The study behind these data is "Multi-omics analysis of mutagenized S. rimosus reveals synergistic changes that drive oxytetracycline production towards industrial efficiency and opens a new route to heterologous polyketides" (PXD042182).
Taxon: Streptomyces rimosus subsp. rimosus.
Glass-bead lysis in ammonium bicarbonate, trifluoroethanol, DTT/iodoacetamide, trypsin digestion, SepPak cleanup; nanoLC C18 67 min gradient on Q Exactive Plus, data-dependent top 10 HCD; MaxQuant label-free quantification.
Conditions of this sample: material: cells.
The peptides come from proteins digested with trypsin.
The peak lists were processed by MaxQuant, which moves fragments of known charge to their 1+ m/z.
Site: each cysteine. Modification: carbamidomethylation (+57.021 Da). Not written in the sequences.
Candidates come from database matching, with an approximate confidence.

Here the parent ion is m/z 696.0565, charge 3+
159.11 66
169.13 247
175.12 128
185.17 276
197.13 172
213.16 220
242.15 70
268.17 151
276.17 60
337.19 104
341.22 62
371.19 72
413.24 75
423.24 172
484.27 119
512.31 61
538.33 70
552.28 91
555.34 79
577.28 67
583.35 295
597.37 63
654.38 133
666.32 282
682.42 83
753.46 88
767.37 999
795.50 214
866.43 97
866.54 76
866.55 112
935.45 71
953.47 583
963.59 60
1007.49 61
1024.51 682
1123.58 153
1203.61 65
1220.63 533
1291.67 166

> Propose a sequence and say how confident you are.
- VLAGLELVAPVASVTNEFTR	near certain

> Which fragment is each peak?
767.37,y6
1024.51,y9
953.47,y8
1220.63,y11
583.35,b6
666.32,y5
185.17,a2
169.13,internal PV-CO
213.16,b2
795.50,b8
423.24,y3
197.13,internal PV
1291.67,y12
1123.58,y10
268.17,internal VAP
175.12,y1
552.28,y4
866.54,b9
413.24,internal GLEL
371.19,internal AGLE
242.15,internal LAG
1203.61,y11-NH3
341.22,b4
1007.49,y9-NH3
963.59,b10
276.17,y2

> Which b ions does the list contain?
b2, b4, b6, b8, b9 and b10.

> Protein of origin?
D-lactate dehydrogenase (cytochrome) (SRIMR7_04535, A0ABY3YUR1), residues 379 to 398.

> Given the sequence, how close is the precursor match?
The expected m/z is 696.0563, making the error +0.3 ppm.